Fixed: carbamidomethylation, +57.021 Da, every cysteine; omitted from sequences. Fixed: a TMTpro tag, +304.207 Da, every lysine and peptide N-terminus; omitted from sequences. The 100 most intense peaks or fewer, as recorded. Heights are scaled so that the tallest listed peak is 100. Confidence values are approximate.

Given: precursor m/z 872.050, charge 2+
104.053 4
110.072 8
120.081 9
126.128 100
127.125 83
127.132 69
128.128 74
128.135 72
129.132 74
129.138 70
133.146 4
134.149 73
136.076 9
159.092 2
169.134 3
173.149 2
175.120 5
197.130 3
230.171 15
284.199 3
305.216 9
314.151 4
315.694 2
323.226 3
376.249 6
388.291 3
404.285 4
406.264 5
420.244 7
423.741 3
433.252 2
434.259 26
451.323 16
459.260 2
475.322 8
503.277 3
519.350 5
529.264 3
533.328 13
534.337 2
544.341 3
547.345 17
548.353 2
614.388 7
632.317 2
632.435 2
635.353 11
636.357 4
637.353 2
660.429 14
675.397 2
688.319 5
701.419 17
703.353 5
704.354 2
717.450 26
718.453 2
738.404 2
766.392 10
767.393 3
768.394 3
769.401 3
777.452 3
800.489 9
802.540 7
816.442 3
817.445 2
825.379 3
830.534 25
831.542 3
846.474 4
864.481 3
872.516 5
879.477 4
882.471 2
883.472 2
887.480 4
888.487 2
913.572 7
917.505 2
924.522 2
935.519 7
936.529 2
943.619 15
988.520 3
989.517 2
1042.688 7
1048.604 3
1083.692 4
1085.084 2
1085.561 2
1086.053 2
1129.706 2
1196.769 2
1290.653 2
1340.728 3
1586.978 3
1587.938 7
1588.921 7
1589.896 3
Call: EILGIIVSYK
Confidence in the match: good
Lower-ranked matches: ELLGILVSYK - speculative
Elemental formula: C70[13C]14H141N13[15N]4O21; Share of listed intensity explained: 76%; Cleavages seen: 9 of 9
Annotation for the first candidate:
  126.128 tag reporter
  127.125 tag reporter
  129.132 tag reporter
  128.128 tag reporter
  134.149 tag reporter
  128.135 tag reporter
  129.138 tag reporter
  127.132 tag reporter
  717.450 b4
  434.259 b1
  830.534 b5
  547.345 b2
  701.419 y3
  451.323 y1
  943.619 b6
  660.429 b3
  305.216 tag ion
  136.076 immonium Y
  800.489 y4
  1042.688 b7
  913.572 y5
  802.540 a5
  614.388 y2
  519.350 a2
  406.264 a1
  133.146 tag reporter
  284.199 internal-ILG
  831.542 b5 13C
  1196.769 y8
  632.435 a3
  718.453 b4 13C
  548.353 b2 13C

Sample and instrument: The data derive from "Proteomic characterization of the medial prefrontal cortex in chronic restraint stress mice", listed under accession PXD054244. Organism of origin: Mus musculus. Sample conditions: material: medial prefrontal cortex. Protease used: trypsin. The instrument used was Orbitrap Fusion Lumos.